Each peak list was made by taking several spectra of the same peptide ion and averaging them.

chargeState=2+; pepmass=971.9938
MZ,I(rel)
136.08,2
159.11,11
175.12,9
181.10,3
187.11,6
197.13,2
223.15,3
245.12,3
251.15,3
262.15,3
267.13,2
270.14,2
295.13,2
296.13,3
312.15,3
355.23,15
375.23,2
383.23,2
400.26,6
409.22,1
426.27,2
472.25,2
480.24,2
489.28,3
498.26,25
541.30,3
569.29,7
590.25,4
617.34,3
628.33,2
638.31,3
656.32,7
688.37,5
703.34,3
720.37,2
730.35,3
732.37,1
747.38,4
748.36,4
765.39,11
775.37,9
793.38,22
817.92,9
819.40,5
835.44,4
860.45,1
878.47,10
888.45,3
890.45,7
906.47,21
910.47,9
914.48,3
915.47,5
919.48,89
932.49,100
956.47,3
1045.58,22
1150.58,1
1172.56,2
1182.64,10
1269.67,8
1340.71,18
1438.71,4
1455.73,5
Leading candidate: SVM(+57.02)IDASHLPFAQNISR
Confidence: 70%
Other candidates: (+57.02)-SVMIDASHLPFAQNISR, probability 30%
Same sequence; the site is what is uncertain.
From protein: D-tagatose-1,6-bisphosphate aldolase subunit GatY (gatY, P0C8J6)
What each peak is for the first candidate:
mz,ion
175.12,y1 +R
262.15,y2 +S
375.23,y3 +I
489.28,y4 +N
617.34,y5 +Q
688.37,y6 +A
835.44,y7 +F
932.49,y8 +P
1045.58,y9 +L
1182.64,y10 +H
1269.67,y11 +S
1340.71,y12 +A
1455.73,y13 +D
187.11,b2 +SV
245.12,y2-NH3
472.25,y4-NH3
914.48,y8-H2O
915.47,y8-NH3
1438.71,y13-NH3
159.11,a2
223.15,internal HL-CO
251.15,internal HL
296.13,internal ASH
409.22,internal ASHL

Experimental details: The origin of the sample is Escherichia coli. Method used for fragmentation: HCD.